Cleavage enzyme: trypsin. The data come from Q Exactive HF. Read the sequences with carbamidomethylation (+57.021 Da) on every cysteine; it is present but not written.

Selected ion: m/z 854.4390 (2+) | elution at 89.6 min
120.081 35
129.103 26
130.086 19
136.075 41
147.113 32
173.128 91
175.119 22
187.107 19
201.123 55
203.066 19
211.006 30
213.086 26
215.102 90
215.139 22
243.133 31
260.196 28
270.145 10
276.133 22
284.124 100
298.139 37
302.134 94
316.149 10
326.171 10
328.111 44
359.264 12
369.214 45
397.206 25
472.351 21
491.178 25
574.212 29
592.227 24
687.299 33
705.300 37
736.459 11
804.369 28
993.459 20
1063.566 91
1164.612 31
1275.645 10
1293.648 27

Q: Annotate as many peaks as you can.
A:
147.11: y1 +K
260.20: y2 +I
359.26: y3 +V
472.35: y4 +L
736.46: y6 +YT
1063.57: y9 +PDD
1164.61: y10 +T
1293.65: y11 +E
215.10: b2 +VD
302.13: b3 +S
129.10: y1-H2O
130.09: y1-NH3
1275.65: y11-H2O
284.12: b3-H2O
397.21: b4-H2O
187.11: a2
173.13: SI-CO internal
201.12: SI internal
203.07: DS internal
213.09: PD internal
215.14: TL internal
243.13: IE internal
298.14: DSI-H2O internal
316.15: DSI internal
328.11: PDD internal
491.18: PDDY internal
592.23: PDDYT internal
705.30: PDDYTL internal
136.08: imm. Y

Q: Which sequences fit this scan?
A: VDSIETPDDYTLVIK
Match probability: 99%
Runners-up: none

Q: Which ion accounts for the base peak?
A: Peak at m/z 284.124, assigned b3-H2O: the first 3 residues (VDS), charge 1+ after loss of water.

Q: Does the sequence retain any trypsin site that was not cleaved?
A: No site was missed.